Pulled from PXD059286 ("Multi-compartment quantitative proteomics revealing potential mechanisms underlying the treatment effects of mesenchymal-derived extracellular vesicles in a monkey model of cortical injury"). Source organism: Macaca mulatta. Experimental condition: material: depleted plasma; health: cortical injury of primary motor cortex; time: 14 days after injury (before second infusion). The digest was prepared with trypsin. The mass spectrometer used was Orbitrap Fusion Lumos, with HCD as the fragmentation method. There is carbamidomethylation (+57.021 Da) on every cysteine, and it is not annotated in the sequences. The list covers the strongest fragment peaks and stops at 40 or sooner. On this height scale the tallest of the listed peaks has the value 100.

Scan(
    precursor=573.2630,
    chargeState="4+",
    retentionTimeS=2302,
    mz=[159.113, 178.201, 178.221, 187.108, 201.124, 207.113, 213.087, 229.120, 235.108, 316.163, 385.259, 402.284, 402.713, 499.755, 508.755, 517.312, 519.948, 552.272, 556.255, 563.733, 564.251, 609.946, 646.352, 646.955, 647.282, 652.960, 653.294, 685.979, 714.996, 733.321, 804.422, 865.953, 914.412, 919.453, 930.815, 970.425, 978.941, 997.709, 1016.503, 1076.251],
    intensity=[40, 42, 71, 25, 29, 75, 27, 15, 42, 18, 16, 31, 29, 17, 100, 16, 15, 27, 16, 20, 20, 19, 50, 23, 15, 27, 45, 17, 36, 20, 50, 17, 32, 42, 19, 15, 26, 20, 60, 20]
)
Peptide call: FSVEYAKCDSSPDSAEDVRK (confidence 0.99)
Elemental formula: C96H148N26O37S; Theoretical neutral mass: 2289.0219 Da; Share of listed intensity explained: 76%; Cleavages seen: 13 of 19; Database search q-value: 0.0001; From protein: Alpha-2-HS-glycoprotein (AHSG, F6WRS6); Residues: 114-133; Measured neutral mass: 2289.023 Da
Explained peaks:
ion	m/z
internal SV-CO	159.113
internal SV	187.108
internal VE-CO	201.124
a2	207.113
internal PD	213.087
internal VE	229.120
b2	235.108
b3-H2O	316.163
y3-NH3	385.259
y3	402.284
y7^2+	402.713
y9-H2O^2+	499.755
y9^2+	508.755
y4	517.312
y10^2+	552.272
y16^3+	609.946
y5	646.352
y17^3+	652.960
y12^2+	653.294
y18^3+	685.979
y19^3+	714.996
y13^2+	733.321
y7	804.422
y16^2+	914.412
y8	919.453
y17-NH3^2+	970.425
y17^2+	978.941
y9	1016.503